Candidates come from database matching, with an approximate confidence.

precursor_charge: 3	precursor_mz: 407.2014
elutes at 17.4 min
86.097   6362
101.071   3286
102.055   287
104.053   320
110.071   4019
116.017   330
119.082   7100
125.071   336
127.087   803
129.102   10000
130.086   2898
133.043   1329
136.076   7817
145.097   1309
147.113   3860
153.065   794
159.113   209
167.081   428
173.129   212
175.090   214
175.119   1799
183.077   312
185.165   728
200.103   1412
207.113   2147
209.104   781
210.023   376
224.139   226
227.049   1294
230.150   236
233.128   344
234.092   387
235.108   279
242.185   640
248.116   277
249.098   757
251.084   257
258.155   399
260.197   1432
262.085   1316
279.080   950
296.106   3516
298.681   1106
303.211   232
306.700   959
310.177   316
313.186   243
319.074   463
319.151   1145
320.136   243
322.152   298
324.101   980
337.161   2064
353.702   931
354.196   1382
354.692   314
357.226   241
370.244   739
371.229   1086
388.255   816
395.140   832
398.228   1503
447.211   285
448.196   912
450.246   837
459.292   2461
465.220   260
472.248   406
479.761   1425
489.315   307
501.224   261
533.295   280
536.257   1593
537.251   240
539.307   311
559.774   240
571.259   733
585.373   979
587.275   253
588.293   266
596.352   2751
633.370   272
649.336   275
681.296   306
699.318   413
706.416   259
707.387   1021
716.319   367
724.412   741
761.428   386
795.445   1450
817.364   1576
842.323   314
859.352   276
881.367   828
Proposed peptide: TC[+57.0215]YAQHAQIK
How sure: almost certain
Theoretical neutral mass: 1218.5815 Da
Precursor mass error: +0.7 ppm
Matched intensity: 67%
Backbone bonds with an ion: 9 of 9
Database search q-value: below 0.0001
Species: Dreissena polymorpha
Order not fixed by the main ion series: none
Assignments:
* 86.097 = Imm-L/I
* 101.071 = Imm-Q
* 110.071 = Imm-H
* 129.102 = y1-H2O
* 130.086 = y1-NH3
* 133.043 = Imm-C(cam)
* 136.076 = Imm-Y
* 147.113 = y1
* 200.103 = int AQ
* 207.113 = int YA-CO
* 209.104 = int HA
* 230.150 = y4^2
* 234.092 = a2
* 235.108 = int YA
* 242.185 = y2-H2O
* 260.197 = y2
* 262.085 = b2
* 296.106 = int C[+57.0215]Y-CO
* 298.681 = y5^2
* 313.186 = int AQI
* 324.101 = int C[+57.0215]Y
* 337.161 = int AQH
* 354.196 = y6-NH3^2
* 370.244 = y3-H2O
* 371.229 = y3-NH3
* 388.255 = y3
* 395.140 = int C[+57.0215]YA
* 398.228 = y7^2
* 450.246 = int HAQI
* 459.292 = y4
* 465.220 = int QHAQ
* 479.761 = y8^2
* 537.251 = b9^2
* 559.774 = y9^2
* 596.352 = y5
* 707.387 = y6-NH3
* 724.412 = y6
* 795.445 = y7

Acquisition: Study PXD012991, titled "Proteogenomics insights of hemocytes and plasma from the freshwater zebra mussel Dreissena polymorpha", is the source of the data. The sample was taken from Dreissena polymorpha. Digested with trypsin. Mass spectrometer: Q Exactive.